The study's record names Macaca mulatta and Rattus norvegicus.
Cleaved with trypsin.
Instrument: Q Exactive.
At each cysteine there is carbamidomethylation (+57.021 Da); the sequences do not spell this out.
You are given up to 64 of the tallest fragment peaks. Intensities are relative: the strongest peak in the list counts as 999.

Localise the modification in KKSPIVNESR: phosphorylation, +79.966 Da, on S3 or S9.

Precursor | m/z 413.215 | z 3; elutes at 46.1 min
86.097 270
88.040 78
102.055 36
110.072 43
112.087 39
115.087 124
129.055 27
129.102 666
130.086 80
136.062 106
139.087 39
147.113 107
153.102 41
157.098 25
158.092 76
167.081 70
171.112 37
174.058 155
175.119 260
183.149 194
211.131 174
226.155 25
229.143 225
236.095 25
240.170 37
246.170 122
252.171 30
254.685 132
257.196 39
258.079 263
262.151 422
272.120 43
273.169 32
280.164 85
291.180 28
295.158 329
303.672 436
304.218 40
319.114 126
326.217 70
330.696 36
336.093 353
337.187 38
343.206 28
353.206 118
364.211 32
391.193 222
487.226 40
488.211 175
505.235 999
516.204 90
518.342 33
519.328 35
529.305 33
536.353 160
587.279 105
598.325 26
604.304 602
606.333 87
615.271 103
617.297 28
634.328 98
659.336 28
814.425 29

The answer is S3, corresponding to KKS(+79.97)PIVNESR. The signal assigned to y_2 at 262.151, y_4 at 505.235 and y_5 at 604.304 is compatible with S3 and not with S9.

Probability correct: 99%
Interpreted peaks: {"175.119": "y_1", "262.151": "y_2", "391.193": "y_3", "505.235": "y_4", "604.304": "y_5", "257.196": "b_2", "129.102": "b_2²⁺", "634.328": "b_5", "158.092": "y_1-NH3", "487.226": "y_4-H2O", "488.211": "y_4-NH3", "587.279": "y_5-NH3", "240.170": "b_2-NH3", "326.217": "b_3-H3PO4", "536.353": "b_5-H3PO4", "606.333": "a_5", "86.097": "imm(L/I)", "102.055": "imm(E)", "112.087": "imm(R-NH3)"}